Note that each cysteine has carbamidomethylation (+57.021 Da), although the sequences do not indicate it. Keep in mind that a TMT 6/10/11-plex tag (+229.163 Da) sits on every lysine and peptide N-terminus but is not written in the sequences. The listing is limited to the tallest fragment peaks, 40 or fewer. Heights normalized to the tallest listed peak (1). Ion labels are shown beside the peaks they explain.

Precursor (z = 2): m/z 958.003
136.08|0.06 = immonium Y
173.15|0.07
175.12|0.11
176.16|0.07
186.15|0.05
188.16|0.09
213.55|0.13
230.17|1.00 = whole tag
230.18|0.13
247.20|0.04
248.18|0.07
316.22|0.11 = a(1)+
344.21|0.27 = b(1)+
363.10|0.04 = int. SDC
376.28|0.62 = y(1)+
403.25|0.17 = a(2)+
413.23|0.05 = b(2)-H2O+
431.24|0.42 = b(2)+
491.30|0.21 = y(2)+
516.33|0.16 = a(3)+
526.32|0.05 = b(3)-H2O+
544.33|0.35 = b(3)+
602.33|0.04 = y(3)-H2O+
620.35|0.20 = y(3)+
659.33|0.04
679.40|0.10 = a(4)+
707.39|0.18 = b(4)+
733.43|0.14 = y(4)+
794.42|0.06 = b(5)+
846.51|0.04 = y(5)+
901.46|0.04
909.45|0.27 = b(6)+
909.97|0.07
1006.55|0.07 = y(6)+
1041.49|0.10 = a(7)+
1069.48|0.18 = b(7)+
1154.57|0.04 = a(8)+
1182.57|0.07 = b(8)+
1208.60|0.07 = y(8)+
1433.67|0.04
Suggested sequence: NSLYSDCIIEDK 99%
PTMs: only the fixed ones
Formula: C77[13C]8H137N17[15N]2O28S
Theoretical neutral mass: 1913.9810 Da
Share of listed intensity explained: 84%
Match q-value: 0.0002
Protein: Isoform 3 of SH3 and multiple ankyrin repeat domains protein 2 (Shank2, Q80Z38-3)
Residues: 25-36
Organism: Mus musculus
Residues the ladder does not order: none

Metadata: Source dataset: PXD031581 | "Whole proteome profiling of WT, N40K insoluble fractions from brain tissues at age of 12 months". The biological material was derived from Mus musculus. The sample: run type: fraction series; material: hippocampus; time: 12 months of age; extract: RIPA-insoluble fraction (8 M urea, 2% SDS); tmt mix: wild type and N40K transgenic; fraction: 36. Proteins were proteolysed with trypsin. Note that the data were acquired on Q Exactive HF with HCD fragmentation.